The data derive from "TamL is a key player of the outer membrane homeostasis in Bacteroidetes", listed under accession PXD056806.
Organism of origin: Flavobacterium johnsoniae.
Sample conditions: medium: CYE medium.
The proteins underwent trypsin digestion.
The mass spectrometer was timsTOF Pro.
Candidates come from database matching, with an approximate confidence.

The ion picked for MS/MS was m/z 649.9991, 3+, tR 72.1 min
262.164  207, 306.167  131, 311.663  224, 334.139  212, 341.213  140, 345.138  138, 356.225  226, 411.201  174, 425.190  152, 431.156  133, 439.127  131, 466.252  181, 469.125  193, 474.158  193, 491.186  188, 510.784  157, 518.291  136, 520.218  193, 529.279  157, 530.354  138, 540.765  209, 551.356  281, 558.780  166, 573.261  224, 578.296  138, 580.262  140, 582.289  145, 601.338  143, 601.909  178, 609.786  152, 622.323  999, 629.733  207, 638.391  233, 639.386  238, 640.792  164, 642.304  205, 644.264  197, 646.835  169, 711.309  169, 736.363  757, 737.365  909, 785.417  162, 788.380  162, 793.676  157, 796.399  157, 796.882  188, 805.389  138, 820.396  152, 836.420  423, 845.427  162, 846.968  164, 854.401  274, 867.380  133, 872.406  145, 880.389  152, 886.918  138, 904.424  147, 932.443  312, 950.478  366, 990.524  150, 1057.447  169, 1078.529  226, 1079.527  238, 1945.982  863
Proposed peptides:
1. VLQPLSMTENVNNFDVK - probable, 90%
Chemical formula: C85H138N22O28S
Mass error: -0.9 ppm
Share of listed intensity explained: 25%
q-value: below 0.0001
Protein's organism: Flavobacterium johnsoniae
Order not shown by the fragments: V1-Q3, P4-L5, M7-T8, E9-V11, N13-K17
Annotated peaks: y5 (622.323), y5^2+ (311.663), y6 (736.363), y9 (1078.529), b3 (341.213), b5 (551.356), b6 (638.391), y8-NH3 (932.443), int(NNFD) (491.186), y9 isotope (1079.527)